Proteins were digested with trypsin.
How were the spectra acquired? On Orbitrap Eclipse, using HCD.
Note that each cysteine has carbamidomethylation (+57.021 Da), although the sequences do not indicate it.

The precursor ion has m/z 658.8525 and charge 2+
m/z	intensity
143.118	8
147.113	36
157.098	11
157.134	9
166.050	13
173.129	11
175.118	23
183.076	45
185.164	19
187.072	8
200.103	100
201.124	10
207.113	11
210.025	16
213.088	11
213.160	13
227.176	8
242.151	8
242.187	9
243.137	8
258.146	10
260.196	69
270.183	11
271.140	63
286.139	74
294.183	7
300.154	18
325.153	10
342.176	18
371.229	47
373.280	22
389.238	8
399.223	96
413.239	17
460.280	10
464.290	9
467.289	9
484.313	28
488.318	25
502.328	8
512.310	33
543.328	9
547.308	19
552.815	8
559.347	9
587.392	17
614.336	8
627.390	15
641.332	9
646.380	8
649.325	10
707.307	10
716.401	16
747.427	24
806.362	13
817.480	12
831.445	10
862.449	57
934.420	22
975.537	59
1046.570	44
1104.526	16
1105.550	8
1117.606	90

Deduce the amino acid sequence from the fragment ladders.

Neutral mass 1315.690 Da (precursor m/z 658.8525, 2+).

Take water plus a proton (19.018) as the start and read the y series from the C-terminus:
y1 147.113: +128.095 = K
y3 389.238: +242.125 = perhaps E + L/I, or K + N (order unknown)
y4 460.280: +71.042 = A
y5 547.308: +87.028 = S
y6 646.380: +99.072 = V
y7 747.427: +101.047 = T
y8 862.449: +115.022 = D
y9 975.537: +113.088 = L/I
y10 1046.570: +71.033 = A
y11 1117.606: +71.036 = A
What remains between the final y ion and the whole peptide (MH+)? 199.09 = perhaps A + Q (order unknown)

b ions read from the N-terminal end; the starting point is a proton (1.007):
b2 200.103: +199.096 = perhaps A + Q (order unknown)
b3 271.140: +71.037 = A
b4 342.176: +71.036 = A

That gives (199.096 Da)AALDTVSA(242.125 Da)K; these steps do not settle the rest. L stands for leucine or isoleucine, which have the same mass.

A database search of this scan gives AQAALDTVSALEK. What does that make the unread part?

The gap of 199.096 is AQ, calculated 199.096.
The gap of 242.125 is LE, calculated 242.127.
The whole peptide comes to 1315.698 Da, against 1315.690 measured.

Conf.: very strong, 98%
Ions assigned:
147.11  y1+
389.24  y3+
460.28  y4+
547.31  y5+
646.38  y6+
747.43  y7+
862.45  y8+
975.54  y9+
1046.57  y10+
1117.61  y11+
200.10  b2+
271.14  b3+
342.18  b4+
258.15  y2-H2O+
371.23  y3-H2O+
614.34  y12-H2O++
183.08  b2-NH3+
325.15  b4-NH3+
173.13  int TV-CO
201.12  int TV
300.15  int ALD